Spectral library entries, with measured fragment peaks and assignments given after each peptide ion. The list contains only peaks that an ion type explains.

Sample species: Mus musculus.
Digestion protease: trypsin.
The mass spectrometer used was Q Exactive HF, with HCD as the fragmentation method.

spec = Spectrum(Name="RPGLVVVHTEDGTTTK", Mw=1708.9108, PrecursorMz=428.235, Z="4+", data=[
    (424.267,100,"b4"),
    (396.271,69,"a4"),
    (311.182,63,"b3"),
    (129.102,38,"y1-H2O"),
    (495.231,32,"y9++"),
    (237.134,29,"b2-NH3"),
    (852.395,27,"y8"),
    (486.224,25,"y9-H2O++"),
    (593.325,23,"b11-H2O++"),
    (147.113,23,"y1"),
    (130.087,20,"y1-NH3"),
    (495.339,19,"a5"),
    (171.149,19,"internal VV-CO"),
    (254.161,18,"b2"),
    (523.337,17,"b5"),
    (336.203,13,"internal VVH"),
    (248.161,13,"y2"),
    (535.760,12,"y10-H2O++"),
    (507.276,11,"y5"),
    (239.114,11,"internal HT"),
    (751.344,10,"y7"),
    (349.208,9,"y3"),
    (594.305,9,"y11++"),
    (293.172,8,"b3-H2O"),
    (199.143,8,"internal VV"),
    (989.455,7,"y9"),
    (544.759,6,"y10++"),
    (622.306,6,"y6")
])
Estimated confidence: confident, 99%